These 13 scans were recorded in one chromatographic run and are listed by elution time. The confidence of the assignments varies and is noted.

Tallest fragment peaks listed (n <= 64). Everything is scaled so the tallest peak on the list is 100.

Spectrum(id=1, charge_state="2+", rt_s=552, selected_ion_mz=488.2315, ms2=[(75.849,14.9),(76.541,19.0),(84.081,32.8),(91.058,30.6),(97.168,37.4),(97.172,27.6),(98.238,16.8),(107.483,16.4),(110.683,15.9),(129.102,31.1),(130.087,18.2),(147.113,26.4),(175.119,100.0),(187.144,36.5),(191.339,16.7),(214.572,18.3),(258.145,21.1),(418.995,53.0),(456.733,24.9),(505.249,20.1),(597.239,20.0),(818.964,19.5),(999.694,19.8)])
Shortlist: unidentified

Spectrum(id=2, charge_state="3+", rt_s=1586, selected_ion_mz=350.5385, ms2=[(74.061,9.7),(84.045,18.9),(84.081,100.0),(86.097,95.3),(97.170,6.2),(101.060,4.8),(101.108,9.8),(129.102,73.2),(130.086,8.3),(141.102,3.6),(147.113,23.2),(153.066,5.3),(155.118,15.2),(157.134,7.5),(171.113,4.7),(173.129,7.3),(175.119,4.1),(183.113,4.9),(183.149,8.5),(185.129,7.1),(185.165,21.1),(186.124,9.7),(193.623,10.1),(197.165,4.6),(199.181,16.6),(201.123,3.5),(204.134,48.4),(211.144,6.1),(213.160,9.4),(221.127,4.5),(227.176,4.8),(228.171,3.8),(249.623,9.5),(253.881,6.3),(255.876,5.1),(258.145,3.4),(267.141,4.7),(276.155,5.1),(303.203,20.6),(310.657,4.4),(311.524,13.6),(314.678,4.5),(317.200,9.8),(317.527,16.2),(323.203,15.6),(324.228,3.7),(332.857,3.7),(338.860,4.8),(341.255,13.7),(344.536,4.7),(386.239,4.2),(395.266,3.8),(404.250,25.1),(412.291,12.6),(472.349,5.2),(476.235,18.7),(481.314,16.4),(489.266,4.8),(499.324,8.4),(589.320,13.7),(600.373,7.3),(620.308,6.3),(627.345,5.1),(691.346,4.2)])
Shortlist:
#1 KVIASM[Oxidation]TVGK	99%
Peaks accounted for: [(74.061, "y1^2+"), (84.081, "imm. K-NH3"), (86.097, "imm. L/I"), (101.108, "a1"), (129.102, "y1-H2O"), (130.086, "y1-NH3"), (147.113, "y1"), (157.134, "internal-IA-CO"), (173.129, "internal-TV-CO"), (183.113, "internal-TV-H2O"), (185.129, "internal-IA"), (185.165, "internal-VI-CO"), (186.124, "y2-H2O"), (193.623, "y4-H2O^2+"), (201.123, "internal-TV"), (204.134, "y2"), (211.144, "b2-NH3"), (213.160, "internal-VI"), (228.171, "b2"), (258.145, "internal-TVG"), (267.141, "y5-H2O^2+"), (303.203, "y3"), (310.657, "y6-H2O^2+"), (314.678, "b6-H2O^2+"), (324.228, "b3-NH3"), (341.255, "b3"), (344.536, "p-H2O^3+"), (386.239, "y4-H2O"), (395.266, "b4-NH3"), (404.250, "y4"), (412.291, "b4"), (481.314, "b5-H2O"), (499.324, "b5"), (620.308, "y6-H2O"), (691.346, "y7-H2O")]

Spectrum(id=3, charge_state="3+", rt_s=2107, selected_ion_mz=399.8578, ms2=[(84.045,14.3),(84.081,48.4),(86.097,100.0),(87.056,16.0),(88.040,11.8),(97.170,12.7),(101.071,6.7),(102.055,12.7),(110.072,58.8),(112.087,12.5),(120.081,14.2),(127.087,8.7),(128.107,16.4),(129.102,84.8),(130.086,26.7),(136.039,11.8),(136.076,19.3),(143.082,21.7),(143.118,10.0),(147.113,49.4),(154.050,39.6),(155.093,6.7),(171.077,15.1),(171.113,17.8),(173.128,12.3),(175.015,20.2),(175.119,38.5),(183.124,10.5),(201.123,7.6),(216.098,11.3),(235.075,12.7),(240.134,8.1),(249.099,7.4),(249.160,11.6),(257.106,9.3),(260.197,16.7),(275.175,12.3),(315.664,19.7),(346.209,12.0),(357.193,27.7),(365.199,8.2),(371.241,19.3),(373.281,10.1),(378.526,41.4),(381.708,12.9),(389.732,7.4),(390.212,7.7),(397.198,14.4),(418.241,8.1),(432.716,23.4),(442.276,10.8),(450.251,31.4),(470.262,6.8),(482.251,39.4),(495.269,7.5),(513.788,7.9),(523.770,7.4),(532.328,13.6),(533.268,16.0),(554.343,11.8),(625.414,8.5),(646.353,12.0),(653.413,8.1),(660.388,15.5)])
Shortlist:
#1 SM[Oxidation]VAM[Oxidation]LDKDR	99%
Peaks accounted for: [(84.081, "imm. K-NH3"), (86.097, "imm. L/I"), (88.040, "imm. D"), (112.087, "imm. R-NH3"), (171.077, "b2-CH4SO"), (175.119, "y1"), (235.075, "b2"), (365.199, "y6-CH4SO^2+"), (378.526, "p-CH4SO^3+"), (397.198, "y6^2+"), (418.241, "y3"), (432.716, "y7^2+"), (450.251, "y8-CH4SO^2+"), (482.251, "y8^2+"), (533.268, "y4"), (646.353, "y5")]

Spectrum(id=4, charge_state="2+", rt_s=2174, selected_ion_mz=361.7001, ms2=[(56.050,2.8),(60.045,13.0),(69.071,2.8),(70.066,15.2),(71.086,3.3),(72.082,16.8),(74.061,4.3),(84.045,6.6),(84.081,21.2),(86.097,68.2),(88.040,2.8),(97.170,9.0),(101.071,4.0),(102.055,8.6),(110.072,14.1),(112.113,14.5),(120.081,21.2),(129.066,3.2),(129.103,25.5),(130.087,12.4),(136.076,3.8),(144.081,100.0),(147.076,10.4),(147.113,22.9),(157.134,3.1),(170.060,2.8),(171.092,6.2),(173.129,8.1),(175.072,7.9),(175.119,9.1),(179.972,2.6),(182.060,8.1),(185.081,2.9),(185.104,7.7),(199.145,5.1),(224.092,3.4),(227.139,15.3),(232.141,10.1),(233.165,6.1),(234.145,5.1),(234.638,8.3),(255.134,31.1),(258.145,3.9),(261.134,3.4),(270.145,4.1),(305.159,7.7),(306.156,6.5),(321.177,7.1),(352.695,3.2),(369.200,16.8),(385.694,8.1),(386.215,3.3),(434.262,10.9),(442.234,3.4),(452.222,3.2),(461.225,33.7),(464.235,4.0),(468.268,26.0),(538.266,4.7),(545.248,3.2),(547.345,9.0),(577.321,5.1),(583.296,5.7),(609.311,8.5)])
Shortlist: unknown

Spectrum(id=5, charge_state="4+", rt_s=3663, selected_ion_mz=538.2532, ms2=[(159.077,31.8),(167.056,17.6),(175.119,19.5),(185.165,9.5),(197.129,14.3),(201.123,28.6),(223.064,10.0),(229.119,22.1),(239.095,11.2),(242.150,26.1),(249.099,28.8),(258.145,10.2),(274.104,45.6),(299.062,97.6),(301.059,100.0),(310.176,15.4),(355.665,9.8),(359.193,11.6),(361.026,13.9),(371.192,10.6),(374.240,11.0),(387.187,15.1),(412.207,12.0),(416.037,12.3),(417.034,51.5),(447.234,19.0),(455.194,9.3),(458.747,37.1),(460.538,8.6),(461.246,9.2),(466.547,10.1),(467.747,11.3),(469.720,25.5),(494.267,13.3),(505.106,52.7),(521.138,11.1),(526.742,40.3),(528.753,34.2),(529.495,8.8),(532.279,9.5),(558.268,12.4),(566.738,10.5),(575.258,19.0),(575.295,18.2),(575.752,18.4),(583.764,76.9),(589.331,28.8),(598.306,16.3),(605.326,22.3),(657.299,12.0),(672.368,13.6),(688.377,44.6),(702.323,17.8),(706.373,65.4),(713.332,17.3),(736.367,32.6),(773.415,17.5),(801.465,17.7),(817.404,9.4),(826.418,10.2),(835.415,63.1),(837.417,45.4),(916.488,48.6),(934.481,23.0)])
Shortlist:
#1 KGGAGHSDLDNNFTM[Oxidation]SQVQK	90%
Peaks accounted for: [(258.145, "y2-NH3"), (355.665, "b8^2+"), (374.240, "y3"), (412.207, "b9^2+"), (469.720, "b10^2+"), (526.742, "b11^2+"), (583.764, "b12^2+"), (589.331, "y5"), (657.299, "b13^2+"), (672.368, "y6-CH4SO"), (736.367, "y6"), (773.415, "y7-CH4SO"), (837.417, "y7")]

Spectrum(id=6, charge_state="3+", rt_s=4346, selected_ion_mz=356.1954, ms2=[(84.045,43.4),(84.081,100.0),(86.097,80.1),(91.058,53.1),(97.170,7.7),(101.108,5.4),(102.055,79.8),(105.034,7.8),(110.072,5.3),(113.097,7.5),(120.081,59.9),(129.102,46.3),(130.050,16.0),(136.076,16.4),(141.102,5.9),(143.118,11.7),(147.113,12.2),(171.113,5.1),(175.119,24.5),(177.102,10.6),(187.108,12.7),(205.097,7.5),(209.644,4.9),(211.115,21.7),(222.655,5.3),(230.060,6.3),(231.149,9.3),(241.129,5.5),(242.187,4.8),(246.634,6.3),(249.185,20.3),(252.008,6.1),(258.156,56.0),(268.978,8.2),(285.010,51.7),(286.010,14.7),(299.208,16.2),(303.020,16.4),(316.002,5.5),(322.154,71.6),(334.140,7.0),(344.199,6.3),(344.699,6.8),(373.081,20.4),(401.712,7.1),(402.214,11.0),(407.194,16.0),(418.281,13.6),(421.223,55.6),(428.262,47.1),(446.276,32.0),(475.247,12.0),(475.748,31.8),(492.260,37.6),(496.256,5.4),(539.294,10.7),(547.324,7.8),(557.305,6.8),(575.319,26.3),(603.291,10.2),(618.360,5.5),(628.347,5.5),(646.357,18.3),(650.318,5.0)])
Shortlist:
#1 KIGFEAVM[Oxidation]R	99%
Peaks accounted for: [(84.045, "imm. E-H2O"), (84.081, "imm. K-NH3"), (86.097, "imm. L/I"), (101.108, "a1"), (102.055, "imm. E"), (120.081, "imm. F"), (141.102, "b3-H2O^2+"), (175.119, "y1"), (211.115, "y3^2+"), (242.187, "b2"), (246.634, "y4^2+"), (258.156, "y2-CH4SO"), (299.208, "b3"), (322.154, "y2"), (334.140, "internal-GFE"), (418.281, "a4"), (421.223, "y3"), (428.262, "b4-H2O"), (446.276, "b4"), (492.260, "y4"), (547.324, "a5"), (557.305, "b5-H2O"), (575.319, "b5"), (603.291, "y5-H2O"), (618.360, "a6"), (628.347, "b6-H2O"), (646.357, "b6")]

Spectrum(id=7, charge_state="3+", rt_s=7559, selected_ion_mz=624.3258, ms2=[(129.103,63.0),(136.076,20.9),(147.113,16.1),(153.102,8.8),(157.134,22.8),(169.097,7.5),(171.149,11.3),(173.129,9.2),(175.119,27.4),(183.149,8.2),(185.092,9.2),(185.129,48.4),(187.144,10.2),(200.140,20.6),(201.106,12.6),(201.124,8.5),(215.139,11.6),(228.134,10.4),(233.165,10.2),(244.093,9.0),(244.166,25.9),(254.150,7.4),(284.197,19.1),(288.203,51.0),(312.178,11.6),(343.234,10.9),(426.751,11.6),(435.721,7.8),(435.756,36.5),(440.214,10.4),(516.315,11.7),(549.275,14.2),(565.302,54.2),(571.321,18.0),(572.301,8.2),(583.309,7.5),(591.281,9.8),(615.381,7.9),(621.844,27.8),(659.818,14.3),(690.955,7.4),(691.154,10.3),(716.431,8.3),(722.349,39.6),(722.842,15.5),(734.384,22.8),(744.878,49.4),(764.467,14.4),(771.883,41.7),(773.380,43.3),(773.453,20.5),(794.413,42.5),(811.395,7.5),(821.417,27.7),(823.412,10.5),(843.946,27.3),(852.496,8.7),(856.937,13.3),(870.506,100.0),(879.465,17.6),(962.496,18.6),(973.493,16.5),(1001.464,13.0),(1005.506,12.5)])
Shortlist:
#1 SNKSEVGAPMPGTVIDIR	99%
Peaks accounted for: [(175.119, "y1"), (228.134, "internal-VGA"), (288.203, "y2"), (426.751, "y8-H2O^2+"), (435.721, "b9^2+"), (435.756, "y8^2+"), (516.315, "y4"), (583.309, "internal-PGTVID"), (615.381, "y5"), (716.431, "y6"), (773.380, "b8"), (773.453, "y7"), (852.496, "y8-H2O"), (870.506, "y8")]

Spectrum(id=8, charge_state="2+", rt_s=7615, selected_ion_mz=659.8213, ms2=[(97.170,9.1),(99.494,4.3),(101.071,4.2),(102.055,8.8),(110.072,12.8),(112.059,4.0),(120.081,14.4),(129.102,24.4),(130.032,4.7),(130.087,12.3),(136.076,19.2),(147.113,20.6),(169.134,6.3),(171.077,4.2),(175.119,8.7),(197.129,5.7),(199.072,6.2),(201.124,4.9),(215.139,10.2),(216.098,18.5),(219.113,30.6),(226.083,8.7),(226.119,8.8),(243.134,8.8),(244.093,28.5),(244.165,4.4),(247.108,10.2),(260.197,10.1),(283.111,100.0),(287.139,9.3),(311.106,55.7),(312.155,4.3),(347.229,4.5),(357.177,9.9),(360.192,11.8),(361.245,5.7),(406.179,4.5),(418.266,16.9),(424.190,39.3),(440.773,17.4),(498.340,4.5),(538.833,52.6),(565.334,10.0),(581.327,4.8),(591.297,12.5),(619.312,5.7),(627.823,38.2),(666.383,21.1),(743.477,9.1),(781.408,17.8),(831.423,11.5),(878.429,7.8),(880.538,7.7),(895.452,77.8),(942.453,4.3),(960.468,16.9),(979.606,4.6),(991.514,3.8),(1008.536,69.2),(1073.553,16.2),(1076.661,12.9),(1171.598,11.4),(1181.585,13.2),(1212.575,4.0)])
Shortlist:
#1 M[Oxidation]YLNDTFGTLK	99%
Peaks accounted for: [(120.081, "imm. F"), (129.102, "y1-H2O"), (130.087, "y1-NH3"), (136.076, "imm. Y"), (147.113, "y1"), (197.129, "internal-TL-H2O"), (215.139, "internal-TL"), (247.108, "b2-CH4SO"), (260.197, "y2"), (283.111, "a2"), (311.106, "b2"), (360.192, "b3-CH4SO"), (361.245, "y3"), (406.179, "b3-H2O"), (418.266, "y4"), (424.190, "b3"), (565.334, "y5"), (627.823, "p-CH4SO^2+"), (666.383, "y6"), (781.408, "y7"), (878.429, "y8-NH3"), (895.452, "y8"), (991.514, "y9-NH3"), (1008.536, "y9"), (1171.598, "y10")]

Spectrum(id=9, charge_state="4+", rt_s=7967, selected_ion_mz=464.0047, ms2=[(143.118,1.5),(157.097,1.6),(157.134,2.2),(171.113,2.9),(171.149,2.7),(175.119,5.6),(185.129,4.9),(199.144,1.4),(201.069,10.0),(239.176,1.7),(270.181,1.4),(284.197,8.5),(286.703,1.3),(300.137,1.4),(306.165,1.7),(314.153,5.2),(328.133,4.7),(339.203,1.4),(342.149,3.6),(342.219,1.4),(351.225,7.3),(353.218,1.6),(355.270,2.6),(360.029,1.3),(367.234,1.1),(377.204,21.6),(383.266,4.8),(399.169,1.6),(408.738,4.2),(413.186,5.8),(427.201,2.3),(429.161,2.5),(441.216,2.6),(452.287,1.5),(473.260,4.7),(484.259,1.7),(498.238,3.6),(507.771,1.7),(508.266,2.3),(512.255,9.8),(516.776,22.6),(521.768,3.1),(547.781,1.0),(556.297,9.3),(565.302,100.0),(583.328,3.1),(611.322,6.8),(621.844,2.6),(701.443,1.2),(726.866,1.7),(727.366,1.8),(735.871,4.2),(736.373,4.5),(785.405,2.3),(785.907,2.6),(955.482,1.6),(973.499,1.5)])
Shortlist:
#1 IAVVC[Nethylmaleimide]IPSEDELKRR	99%
Peaks accounted for: [(143.118, "internal-AV-CO"), (157.134, "a2"), (171.113, "internal-AV"), (171.149, "internal-VV-CO"), (175.119, "y1"), (185.129, "b2"), (199.144, "internal-VV"), (270.181, "internal-AVV"), (284.197, "b3"), (286.703, "y4^2+"), (300.137, "internal-VC[Nethylmaleimide]-CO"), (314.153, "internal-C[Nethylmaleimide]I-CO"), (328.133, "internal-VC[Nethylmaleimide]"), (342.149, "internal-C[Nethylmaleimide]I"), (342.219, "y5-H2O^2+"), (351.225, "y5^2+"), (355.270, "a4"), (377.204, "y9^3+"), (383.266, "b4"), (408.738, "y6^2+"), (427.201, "internal-VVC[Nethylmaleimide]"), (429.161, "internal-PSED"), (441.216, "internal-VC[Nethylmaleimide]I"), (473.260, "y7^2+"), (498.238, "internal-AVVC[Nethylmaleimide]"), (507.771, "y8-H2O^2+"), (508.266, "y8-NH3^2+"), (516.776, "y8^2+"), (556.297, "y9-H2O^2+"), (565.302, "y9^2+"), (583.328, "a5"), (611.322, "b5"), (621.844, "y10^2+"), (701.443, "y5"), (726.866, "y11-H2O^2+"), (727.366, "y11-NH3^2+"), (735.871, "y11^2+"), (736.373, "y11^2+ 13C"), (785.405, "y12^2+"), (785.907, "y12^2+ 13C")]

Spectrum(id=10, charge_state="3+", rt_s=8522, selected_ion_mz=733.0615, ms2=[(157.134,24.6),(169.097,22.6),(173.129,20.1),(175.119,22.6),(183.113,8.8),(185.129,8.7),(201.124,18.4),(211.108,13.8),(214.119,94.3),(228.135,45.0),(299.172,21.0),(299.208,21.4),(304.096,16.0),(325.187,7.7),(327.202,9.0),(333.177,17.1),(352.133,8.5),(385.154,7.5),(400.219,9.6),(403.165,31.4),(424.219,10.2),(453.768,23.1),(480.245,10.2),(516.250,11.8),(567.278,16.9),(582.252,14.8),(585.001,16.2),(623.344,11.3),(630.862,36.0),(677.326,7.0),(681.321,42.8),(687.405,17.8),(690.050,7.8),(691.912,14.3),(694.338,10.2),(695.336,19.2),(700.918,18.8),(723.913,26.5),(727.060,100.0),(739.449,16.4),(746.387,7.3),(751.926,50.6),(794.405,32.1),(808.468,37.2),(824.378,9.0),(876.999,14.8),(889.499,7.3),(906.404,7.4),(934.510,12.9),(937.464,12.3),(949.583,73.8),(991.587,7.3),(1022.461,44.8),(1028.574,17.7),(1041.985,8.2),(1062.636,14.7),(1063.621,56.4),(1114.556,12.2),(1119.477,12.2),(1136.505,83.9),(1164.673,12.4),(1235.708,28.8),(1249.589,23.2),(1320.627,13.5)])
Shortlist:
#1 ESIDHIEIPSAVPGNPPLRR	90%
Peaks accounted for: [(175.119, "y1"), (325.187, "internal-AVPG"), (453.768, "y8^2+"), (582.252, "b5"), (623.344, "y17^3+"), (630.862, "y12^2+"), (677.326, "b6-H2O"), (687.405, "y13^2+"), (690.050, "y19^3+"), (695.336, "b6"), (727.060, "p-H2O^3+"), (751.926, "y14^2+"), (808.468, "y15^2+"), (824.378, "b7"), (876.999, "y16^2+"), (889.499, "y8-NH3"), (934.510, "y17^2+"), (937.464, "b8")]
Another precursor seems to contribute: AAALNC[Nethylmaleimide]INSFGEK, 2+, precursor 731.85. Ions: b3 214.119, b4 327.202, y3 333.177, y4 480.245, y5 567.278, y6 681.321, y7 794.405, y8 1022.461, y9 1136.505, y10 1249.589, y11 1320.627

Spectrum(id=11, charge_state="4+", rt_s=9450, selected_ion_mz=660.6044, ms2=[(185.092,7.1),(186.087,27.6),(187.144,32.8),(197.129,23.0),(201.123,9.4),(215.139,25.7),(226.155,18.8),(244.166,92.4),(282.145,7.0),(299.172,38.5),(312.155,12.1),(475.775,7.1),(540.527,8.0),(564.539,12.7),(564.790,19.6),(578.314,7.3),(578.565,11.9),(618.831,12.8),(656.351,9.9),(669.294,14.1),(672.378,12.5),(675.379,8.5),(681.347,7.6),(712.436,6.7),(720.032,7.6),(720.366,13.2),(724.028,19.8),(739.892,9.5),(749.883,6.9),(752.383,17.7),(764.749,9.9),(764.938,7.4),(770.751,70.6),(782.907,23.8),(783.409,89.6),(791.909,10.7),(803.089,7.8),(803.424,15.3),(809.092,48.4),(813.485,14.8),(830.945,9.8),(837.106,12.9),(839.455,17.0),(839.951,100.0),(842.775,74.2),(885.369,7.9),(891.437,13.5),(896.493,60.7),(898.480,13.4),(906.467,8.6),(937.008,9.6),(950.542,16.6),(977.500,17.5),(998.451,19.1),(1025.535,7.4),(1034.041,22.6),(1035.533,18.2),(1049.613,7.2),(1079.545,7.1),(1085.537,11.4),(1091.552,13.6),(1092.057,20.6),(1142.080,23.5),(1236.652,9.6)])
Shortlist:
#1 ITDPNRGEDIGKFFVHTNQLLPK	99%
Peaks accounted for: [(187.144, "a2"), (197.129, "b2-H2O"), (215.139, "b2"), (226.155, "y2-H2O"), (244.166, "y2"), (312.155, "b3-H2O"), (475.775, "y8^2+"), (578.314, "y20^4+"), (578.565, "y20^4+ 13C"), (656.351, "p-NH3^4+"), (669.294, "internal-PNRGED"), (672.378, "y11^2+"), (681.347, "b18^3+"), (712.436, "y6"), (724.028, "b19^3+"), (764.938, "y13^2+"), (770.751, "y20^3+"), (809.092, "y21^3+"), (813.485, "y7"), (842.775, "y22^3+"), (950.542, "y8"), (998.451, "b9"), (1049.613, "y9"), (1085.537, "b19^2+"), (1142.080, "b20^2+")]

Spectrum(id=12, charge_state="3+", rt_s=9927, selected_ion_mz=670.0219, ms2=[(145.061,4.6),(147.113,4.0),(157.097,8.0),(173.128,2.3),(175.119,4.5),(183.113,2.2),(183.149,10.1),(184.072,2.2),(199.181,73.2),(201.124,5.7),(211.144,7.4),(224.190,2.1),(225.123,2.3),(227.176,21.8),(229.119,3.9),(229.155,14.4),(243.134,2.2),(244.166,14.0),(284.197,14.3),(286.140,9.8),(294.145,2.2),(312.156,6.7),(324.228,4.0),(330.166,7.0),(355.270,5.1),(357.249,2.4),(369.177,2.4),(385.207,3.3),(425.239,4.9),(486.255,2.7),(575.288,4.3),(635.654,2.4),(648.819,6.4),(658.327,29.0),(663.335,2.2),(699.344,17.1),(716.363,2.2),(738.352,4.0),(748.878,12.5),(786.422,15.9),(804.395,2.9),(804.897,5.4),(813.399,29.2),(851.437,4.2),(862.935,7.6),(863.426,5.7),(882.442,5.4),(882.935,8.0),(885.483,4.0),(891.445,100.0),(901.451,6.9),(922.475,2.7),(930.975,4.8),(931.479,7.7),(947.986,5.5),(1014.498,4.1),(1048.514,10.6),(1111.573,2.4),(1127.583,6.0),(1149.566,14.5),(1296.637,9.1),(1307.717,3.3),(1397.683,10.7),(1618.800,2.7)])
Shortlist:
#1 LIGVEVTFTFDKPANSNR	99%
Peaks accounted for: [(157.097, "internal-GV"), (173.128, "internal-VT-CO"), (175.119, "y1"), (183.113, "internal-VT-H2O"), (199.181, "a2"), (201.124, "internal-VT"), (227.176, "b2"), (229.119, "internal-VE"), (284.197, "b3"), (286.140, "internal-GVE"), (312.156, "internal-EVT-H2O"), (330.166, "internal-EVT"), (385.207, "internal-GVEV"), (575.288, "y10^2+"), (648.819, "y11^2+"), (658.327, "y6"), (699.344, "y12^2+"), (748.878, "y13^2+"), (786.422, "y7"), (804.395, "y14-H2O^2+"), (804.897, "y14-H2O^2+ 13C"), (813.399, "y14^2+"), (862.935, "y15^2+"), (882.442, "y16-H2O^2+"), (882.935, "y16-NH3^2+"), (891.445, "y16^2+"), (901.451, "y8"), (947.986, "y17^2+"), (1048.514, "y9"), (1149.566, "y10"), (1296.637, "y11"), (1397.683, "y12")]

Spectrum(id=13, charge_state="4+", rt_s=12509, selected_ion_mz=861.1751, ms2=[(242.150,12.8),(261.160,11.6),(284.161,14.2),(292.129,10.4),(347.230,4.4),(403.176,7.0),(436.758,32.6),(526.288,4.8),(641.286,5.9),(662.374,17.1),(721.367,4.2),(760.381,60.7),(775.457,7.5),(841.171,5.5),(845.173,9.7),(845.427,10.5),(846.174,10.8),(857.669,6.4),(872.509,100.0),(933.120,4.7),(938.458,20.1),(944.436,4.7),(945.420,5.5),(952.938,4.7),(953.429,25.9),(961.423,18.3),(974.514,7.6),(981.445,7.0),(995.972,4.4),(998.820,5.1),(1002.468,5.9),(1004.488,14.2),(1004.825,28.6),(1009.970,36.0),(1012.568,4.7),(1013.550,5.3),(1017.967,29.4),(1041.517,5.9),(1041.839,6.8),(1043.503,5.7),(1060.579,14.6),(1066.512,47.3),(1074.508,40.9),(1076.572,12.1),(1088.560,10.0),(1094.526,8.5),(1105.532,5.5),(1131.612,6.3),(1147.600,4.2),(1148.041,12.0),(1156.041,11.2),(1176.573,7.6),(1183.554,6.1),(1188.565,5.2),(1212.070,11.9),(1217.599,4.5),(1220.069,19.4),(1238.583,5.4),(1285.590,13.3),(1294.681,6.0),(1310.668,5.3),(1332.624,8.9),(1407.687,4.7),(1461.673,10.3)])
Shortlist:
#1 KPASFMTSIC[Nethylmaleimide]DERGQELIYAGM[Oxidation]PISEVLSK	75%
#2 KPASFM[Oxidation]TSIC[Nethylmaleimide]DERGQELIYAGMPISEVLSK	15%
Peaks accounted for (first sequence): [(292.129, "internal-YAG"), (347.230, "y3"), (436.758, "y8^2+"), (526.288, "internal-PISEV"), (662.374, "y6"), (775.457, "y7"), (845.173, "p-CH4SO^4+"), (845.427, "p-CH4SO^4+ 13C"), (872.509, "y8"), (953.429, "b16^2+"), (1009.970, "b17^2+"), (1012.568, "y10-CH4SO"), (1066.512, "b18^2+"), (1076.572, "y10"), (1147.600, "y11"), (1148.041, "b19^2+"), (1183.554, "b20^2+"), (1212.070, "b21^2+"), (1285.590, "b22^2+"), (1310.668, "y12")]

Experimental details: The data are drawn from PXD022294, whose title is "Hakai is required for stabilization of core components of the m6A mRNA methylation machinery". This sample is of Drosophila melanogaster origin. Conditions of this sample: strain: S2R+; material: cells; genotype: control knockdown (lacZ dsRNA). Protein digestion was performed with trypsin. For these measurements the instrument was Q Exactive Plus and fragmentation was done by HCD.